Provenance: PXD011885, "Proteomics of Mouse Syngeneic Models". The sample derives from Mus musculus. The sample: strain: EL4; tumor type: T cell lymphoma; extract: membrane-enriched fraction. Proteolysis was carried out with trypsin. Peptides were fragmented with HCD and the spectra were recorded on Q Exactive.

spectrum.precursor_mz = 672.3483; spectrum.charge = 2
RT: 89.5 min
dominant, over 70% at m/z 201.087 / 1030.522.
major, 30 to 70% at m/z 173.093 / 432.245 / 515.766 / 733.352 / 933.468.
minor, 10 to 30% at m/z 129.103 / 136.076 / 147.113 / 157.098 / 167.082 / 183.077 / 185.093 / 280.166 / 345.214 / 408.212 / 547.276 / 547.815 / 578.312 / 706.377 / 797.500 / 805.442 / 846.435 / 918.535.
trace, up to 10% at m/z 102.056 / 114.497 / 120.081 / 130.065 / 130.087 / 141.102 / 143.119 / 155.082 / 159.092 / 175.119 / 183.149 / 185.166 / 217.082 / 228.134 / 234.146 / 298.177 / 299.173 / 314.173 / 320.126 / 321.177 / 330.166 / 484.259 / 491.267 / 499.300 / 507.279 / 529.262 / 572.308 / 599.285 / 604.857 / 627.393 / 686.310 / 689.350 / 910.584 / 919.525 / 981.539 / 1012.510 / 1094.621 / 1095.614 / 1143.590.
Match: EALPSIWDSPTK
P(correct): 0.99
Modifications: none; Calculated monoisotopic mass: 1342.6769 Da; Matched intensity: 67%; Bond coverage: 9 of 11; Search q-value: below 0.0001; Protein: Dolichyl-phosphate beta-glucosyltransferase (Alg5, Q9DB25); Stretches of unproven order: E1-A2, P10-T11
Ions assigned:
147.113 → y1
345.214 → y3
432.245 → y4
547.276 → y5
733.352 → y6
846.435 → y7
933.468 → y8
1030.522 → y9
515.766 → y9++
572.308 → y10++
201.087 → b2
314.173 → b3
129.103 → y1-H2O
130.087 → y1-NH3
529.262 → y5-H2O
1012.510 → y9-H2O
183.077 → b2-H2O
102.056 → a1
173.093 → a2
157.098 → internal-PS-CO
167.082 → internal-PS-H2O
185.093 → internal-PS
280.166 → internal-LPS-H2O
298.177 → internal-LPS
484.259 → internal-PSIW
599.285 → internal-PSIWD
159.092 → Imm-W
Another precursor seems to contribute: KKPAGPSVSELIVQAVSSSK (3+, m/z 671.39): y2 234.146, y3 321.177, y4 408.212, y5 507.279, y6 578.312, y7 706.377, y8 805.442, b10 981.539, b11 1094.621